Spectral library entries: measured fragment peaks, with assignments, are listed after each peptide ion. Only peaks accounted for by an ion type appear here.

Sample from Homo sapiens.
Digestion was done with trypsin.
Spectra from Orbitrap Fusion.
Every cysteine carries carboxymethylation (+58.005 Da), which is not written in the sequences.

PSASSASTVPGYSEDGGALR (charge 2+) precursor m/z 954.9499
167.082	41	b2-H2O
175.119	45	y1
185.092	34	b2
238.119	67	b3-H2O
256.129	54	b3
325.151	50	b4-H2O
343.163	73	b4
412.185	48	b5-H2O
473.285	144	y5
483.221	90	b6-H2O
501.233	70	b6
570.252	46	b7-H2O
671.305	126	b8-H2O
689.314	36	b8
770.372	122	b9-H2O
788.382	51	b9
804.392	72	y8
967.444	33	y9
1024.479	31	y10
1103.510	30	y11-H2O
1104.497	27	y11-NH3
1105.530	26	b12
1121.528	999	y11
1220.590	91	y12
1321.646	45	y13
1322.658	46	y13 iso1
1408.673	74	y14
Confidence: 99%

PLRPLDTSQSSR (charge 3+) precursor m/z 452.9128
175.119	948	y1
183.149	619	a2
211.144	278	b2
230.118	228	y4-H2O(2+)
262.152	261	y2
346.710	568	b6(2+)
349.184	882	y3
367.244	221	b3
460.216	321	y4-NH3
477.244	850	y4
564.279	863	y5
573.797	363	y10(2+)
630.343	791	y11(2+)
665.326	422	y6
692.403	999	b6
793.449	232	b7
990.485	223	y9
Confidence: 99%